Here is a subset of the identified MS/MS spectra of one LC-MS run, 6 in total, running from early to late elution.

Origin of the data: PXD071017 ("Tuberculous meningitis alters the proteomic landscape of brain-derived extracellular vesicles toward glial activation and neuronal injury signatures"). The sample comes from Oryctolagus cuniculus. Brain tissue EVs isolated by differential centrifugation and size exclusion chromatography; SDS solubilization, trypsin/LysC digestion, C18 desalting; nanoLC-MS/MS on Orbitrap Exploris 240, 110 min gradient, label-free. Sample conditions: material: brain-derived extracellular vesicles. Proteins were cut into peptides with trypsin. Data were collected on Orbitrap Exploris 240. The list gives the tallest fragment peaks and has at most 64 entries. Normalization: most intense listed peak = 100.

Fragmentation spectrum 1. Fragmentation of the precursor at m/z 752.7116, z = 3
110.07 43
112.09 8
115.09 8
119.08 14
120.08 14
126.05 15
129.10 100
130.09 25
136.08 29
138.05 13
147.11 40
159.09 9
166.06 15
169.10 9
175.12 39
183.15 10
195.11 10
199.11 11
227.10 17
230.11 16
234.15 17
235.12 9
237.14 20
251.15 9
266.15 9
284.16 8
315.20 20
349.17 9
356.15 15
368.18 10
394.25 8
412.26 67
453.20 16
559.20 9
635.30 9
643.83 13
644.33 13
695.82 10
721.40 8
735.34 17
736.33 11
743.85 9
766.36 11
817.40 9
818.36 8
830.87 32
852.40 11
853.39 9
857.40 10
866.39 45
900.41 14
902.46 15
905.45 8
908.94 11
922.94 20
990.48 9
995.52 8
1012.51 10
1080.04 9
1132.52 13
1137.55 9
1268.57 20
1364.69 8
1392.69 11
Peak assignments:
ion	m/z
imm(R-NH3)	112.09
y1-H2O	129.10
y1-NH3	130.09
y1	147.11
b2	195.11
y3	315.20
int. PEE	356.15
y4-H2O	394.25
y4	412.26
b4	453.20
b14++	766.36
b15++	830.87
b16-H2O++	857.40
b16++	866.39
y17++	902.46
b17++	922.94
y20++	1080.04
Peptide matches:
* PPEEPEAERQPEAAEALPPAK [0.90]
Mass error: +2.6 ppm | Taxon: Oryctolagus cuniculus | Order taken from the database: P5-A14, P19-A20

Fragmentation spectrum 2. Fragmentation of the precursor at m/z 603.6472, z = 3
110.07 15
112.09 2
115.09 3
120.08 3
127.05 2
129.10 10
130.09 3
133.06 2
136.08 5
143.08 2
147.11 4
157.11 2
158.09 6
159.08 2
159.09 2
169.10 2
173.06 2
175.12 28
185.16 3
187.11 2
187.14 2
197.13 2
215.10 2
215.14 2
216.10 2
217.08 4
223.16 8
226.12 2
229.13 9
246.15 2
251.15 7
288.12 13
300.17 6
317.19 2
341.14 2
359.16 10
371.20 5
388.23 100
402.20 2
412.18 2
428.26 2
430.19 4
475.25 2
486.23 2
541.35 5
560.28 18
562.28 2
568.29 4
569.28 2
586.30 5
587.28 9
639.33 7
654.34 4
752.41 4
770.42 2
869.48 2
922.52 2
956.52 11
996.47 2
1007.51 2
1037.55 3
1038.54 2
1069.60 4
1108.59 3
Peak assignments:
ion	m/z
imm(H)	110.07
imm(R-NH3)	112.09
y1-H2O	157.11
y1-NH3	158.09
y1	175.12
a2	187.11
b2	215.10
y2-NH3	229.13
y2	246.15
y3-NH3	300.17
y3	317.19
y6	568.29
y7	639.33
y8	752.41
y10	922.52
y11	1037.55
y12	1108.59
Peptide matches:
* VDSANTLAN(deam)GLIAGGHAAR [0.90]
Mass error: +1.2 ppm | Taxon: Oryctolagus cuniculus | Order taken from the database: V1-D2, S3-L7, G10-L11, G14-H16

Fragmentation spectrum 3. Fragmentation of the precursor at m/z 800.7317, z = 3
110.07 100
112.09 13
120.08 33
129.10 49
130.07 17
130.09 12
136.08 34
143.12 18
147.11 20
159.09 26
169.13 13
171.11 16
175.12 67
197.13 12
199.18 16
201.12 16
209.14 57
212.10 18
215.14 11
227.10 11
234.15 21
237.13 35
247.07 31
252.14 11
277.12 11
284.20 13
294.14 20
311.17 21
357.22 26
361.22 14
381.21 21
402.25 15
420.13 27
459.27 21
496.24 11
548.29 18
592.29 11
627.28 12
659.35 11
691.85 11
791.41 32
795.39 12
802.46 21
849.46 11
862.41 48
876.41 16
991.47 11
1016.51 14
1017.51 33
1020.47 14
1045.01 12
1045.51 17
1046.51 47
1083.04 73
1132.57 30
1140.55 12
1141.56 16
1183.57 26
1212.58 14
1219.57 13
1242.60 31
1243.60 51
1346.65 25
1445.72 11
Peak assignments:
ion	m/z
imm(H)	110.07
imm(R-NH3)	112.09
imm(Y)	136.08
imm(W)	159.09
y1	175.12
b2	212.10
b3-NH3	294.14
b3	311.17
y3	402.25
y10++	592.29
y7	876.41
y17++	1045.01
y9	1046.51
y10	1183.57
y11	1346.65
y12	1445.72
Peptide matches:
* NPVWNETLVYHGITEEDVQR as its M+1 isotope [0.85]
Taxon: Oryctolagus cuniculus | Order taken from the database: N1-P2, W4-L8, G12-I13, T14-D17, V18-Q19

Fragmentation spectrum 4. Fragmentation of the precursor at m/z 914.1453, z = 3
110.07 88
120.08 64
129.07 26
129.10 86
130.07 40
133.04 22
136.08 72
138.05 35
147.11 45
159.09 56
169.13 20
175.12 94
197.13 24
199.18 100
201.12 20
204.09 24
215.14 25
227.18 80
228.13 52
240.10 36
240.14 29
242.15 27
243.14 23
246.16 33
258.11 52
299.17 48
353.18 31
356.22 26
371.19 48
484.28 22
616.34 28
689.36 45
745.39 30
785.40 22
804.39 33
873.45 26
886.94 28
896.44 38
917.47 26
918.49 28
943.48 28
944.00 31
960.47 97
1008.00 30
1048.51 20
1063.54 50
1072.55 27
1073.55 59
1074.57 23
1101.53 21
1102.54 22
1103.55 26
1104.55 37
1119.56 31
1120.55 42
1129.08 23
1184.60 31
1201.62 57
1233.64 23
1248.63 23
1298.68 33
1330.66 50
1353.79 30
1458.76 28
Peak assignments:
ion	m/z
y1	175.12
a2	199.18
b2	227.18
y2	246.16
int. IGQ	299.17
int. LEQ-H2O	353.18
b3	356.22
int. LEQ	371.19
b4	484.28
y5	616.34
y6	745.39
y13-H2O++	785.40
y7	873.45
y15++	886.94
y16++	943.48
y8	960.47
y17++	1008.00
y18-NH3++	1063.54
y9	1073.55
y19-H2O++	1119.56
y10-NH3	1184.60
y10	1201.62
y21-NH3++	1248.63
y11	1330.66
y12	1458.76
Peptide matches:
* LLEQLQEIGQEKEQLSQELQEAR as its M+1 isotope [0.90]
* LLEQLQ(deam)EIGQEKEQLSQELQEAR [0.10]
Either deamidation, or the instrument picked a heavier isotope.
Taxon: Oryctolagus cuniculus | Order taken from the database: L5-Q6, G9-E11, L19-E21

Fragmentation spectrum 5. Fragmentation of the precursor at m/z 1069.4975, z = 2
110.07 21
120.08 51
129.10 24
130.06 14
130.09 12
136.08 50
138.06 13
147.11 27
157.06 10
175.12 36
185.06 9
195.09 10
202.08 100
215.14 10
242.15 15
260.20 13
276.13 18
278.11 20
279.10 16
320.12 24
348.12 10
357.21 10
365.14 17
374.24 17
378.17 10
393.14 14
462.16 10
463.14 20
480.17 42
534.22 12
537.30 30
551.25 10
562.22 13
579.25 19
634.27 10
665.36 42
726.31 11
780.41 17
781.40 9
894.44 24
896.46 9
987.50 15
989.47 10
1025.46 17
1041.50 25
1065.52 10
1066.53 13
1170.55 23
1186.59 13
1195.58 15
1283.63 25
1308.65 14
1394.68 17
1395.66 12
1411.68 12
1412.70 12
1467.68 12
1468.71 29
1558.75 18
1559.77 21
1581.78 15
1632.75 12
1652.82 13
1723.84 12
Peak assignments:
ion	m/z
imm(F)	120.08
y1-H2O	129.10
y1-NH3	130.09
imm(Y)	136.08
y1	147.11
b2-NH3	185.06
b2	202.08
int. QL	242.15
y2	260.20
int. FQ	276.13
int. NY	278.11
int. YD	279.10
b3-NH3	348.12
y3-NH3	357.21
b3	365.14
y3	374.24
int. YDV	378.17
int. NYD	393.14
b4-H2O	462.16
b4-NH3	463.14
b4	480.17
y4	537.30
a5	551.25
b5-NH3	562.22
b5	579.25
y6	665.36
b6	726.31
y8	894.44
y9	1041.50
y10	1170.55
y11	1283.63
y12-NH3	1394.68
y12	1411.68
y13	1558.75
Peptide matches:
* SNYDVFQLEFNDGAYNIK as its M+1 isotope [0.99]
Order taken from the database: S1-N2, N11-D12, G13-A14

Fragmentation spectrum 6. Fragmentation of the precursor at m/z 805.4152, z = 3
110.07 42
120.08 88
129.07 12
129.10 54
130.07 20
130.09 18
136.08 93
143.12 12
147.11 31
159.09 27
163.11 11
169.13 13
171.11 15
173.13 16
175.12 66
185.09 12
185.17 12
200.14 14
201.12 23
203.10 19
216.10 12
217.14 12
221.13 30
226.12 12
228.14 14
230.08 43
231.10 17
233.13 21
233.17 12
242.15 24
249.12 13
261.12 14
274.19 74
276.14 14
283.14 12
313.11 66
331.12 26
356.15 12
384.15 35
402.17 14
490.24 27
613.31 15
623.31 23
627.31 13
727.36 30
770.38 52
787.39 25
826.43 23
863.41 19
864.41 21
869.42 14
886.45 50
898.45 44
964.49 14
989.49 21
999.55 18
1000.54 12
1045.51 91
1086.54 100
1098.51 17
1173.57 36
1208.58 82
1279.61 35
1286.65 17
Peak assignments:
ion	m/z
imm(F)	120.08
imm(Y)	136.08
y1	175.12
a2	217.14
y4	613.31
y5	727.36
b8	787.39
y6	826.43
b9-NH3	869.42
b9	886.45
y7	989.49
y8	1086.54
y9	1173.57
y10	1286.65
Peptide matches:
* FPGNVNSAVLQLSPYVNYQFR as its M+1 isotope [0.98]
Taxon: Oryctolagus cuniculus | Order taken from the database: F1-A8, L10-Q11, Y18-F20